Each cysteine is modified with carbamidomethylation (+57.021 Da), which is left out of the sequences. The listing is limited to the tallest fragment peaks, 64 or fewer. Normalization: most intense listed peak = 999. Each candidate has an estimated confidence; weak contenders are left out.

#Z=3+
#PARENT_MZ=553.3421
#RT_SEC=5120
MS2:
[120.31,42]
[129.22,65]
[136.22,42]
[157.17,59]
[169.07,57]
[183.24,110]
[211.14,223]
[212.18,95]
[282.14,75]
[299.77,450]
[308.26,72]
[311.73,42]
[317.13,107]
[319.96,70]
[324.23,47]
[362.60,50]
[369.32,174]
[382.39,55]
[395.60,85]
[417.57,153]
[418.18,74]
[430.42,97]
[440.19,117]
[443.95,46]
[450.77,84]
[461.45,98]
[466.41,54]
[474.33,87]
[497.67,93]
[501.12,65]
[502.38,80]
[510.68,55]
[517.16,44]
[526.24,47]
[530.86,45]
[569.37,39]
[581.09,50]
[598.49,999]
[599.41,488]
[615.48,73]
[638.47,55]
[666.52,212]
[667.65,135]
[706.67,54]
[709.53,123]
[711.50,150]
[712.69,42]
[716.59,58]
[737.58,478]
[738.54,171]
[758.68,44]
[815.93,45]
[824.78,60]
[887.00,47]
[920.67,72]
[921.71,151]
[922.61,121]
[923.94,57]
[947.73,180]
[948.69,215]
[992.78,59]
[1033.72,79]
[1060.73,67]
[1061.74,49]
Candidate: DRPALLAPLLPAIAAR
Confidence: 99%
Alternative assignments: none close
Modified residues: none; Calculated monoisotopic mass: 1657.0039 Da; Mass error: +0.3 ppm; Matched intensity: 56%; Bonds covered: 7 of 15; Precursor neutral mass: 1657.004 Da; Order not fixed by the main ion series: D1-P3, A4-L6, P11-A12, I13-R16
Peaks accounted for: 299.77 y_6++ | 369.32 b_3 | 430.42 y_4 | 461.45 y_9++ | 474.33 b_9++ | 530.86 b_10++ | 598.49 y_6 | 599.41 y_6 M+1 | 666.52 b_6 | 709.53 a_7 | 711.50 y_7 | 712.69 y_7 M+1 | 737.58 b_7 | 738.54 b_7 M+1 | 824.78 y_8 | 921.71 y_9 | 947.73 b_9 | 992.78 y_10 | 1060.73 b_10 | 1061.74 b_10 M+1

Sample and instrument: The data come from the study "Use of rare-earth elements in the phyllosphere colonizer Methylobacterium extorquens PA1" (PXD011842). Derived from Methylorubrum extorquens PA1. Protease used: trypsin. Recorded with HCD fragmentation (instrument: Orbitrap Fusion). MS2 resolution: low (0.5 m/z tolerance).